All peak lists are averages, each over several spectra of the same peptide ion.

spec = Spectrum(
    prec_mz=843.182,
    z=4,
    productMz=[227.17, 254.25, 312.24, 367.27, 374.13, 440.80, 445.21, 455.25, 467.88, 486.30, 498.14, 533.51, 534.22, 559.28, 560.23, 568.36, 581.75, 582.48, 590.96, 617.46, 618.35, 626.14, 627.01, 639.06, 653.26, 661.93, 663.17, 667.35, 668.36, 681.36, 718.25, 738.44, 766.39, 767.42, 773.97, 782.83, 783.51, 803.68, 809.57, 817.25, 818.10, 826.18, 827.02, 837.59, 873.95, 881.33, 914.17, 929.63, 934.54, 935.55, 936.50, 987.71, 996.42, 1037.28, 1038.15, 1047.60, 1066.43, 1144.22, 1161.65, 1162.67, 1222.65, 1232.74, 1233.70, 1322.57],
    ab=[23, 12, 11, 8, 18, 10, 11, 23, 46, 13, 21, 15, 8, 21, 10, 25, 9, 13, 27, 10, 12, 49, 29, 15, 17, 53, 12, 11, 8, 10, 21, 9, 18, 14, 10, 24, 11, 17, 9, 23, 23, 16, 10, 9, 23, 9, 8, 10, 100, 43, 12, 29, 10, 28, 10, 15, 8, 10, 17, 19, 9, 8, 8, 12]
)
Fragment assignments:
  738.44 y6
  837.59 y7
  934.54 y8
  467.88 y8++
  1047.60 y9
  1161.65 y10
  1232.74 y11
  803.68 y14++
  667.35 b5
  766.39 b6
  881.33 b7
  1066.43 b9
  534.22 b9++
  590.96 b10++
  626.14 b11++
  1322.57 b12
  661.93 b12++
  718.25 b13++
  782.83 b14++
  996.42 b18++
  486.30 b4-H2O
  873.95 b16-H2O++
  935.55 y8 iso1
What it could be: {"HHQTYVN[+0.9840]NANAALESLPEFANLPVEEL[+6.0201]ITK": "tentative", "HHQTYVNN[+0.9840]ANAALESLPEFANLPVEEL[+6.0201]ITK": "speculative"}
Same sequence; the site is what is uncertain.
Protein: Superoxide dismutase [Mn] (sodA, P00448)
Position in protein: 31-60
Organism: Escherichia coli

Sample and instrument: Source species: Escherichia coli. Precursors were fragmented using HCD. Fragment masses are of low resolution, good to about 0.5 m/z.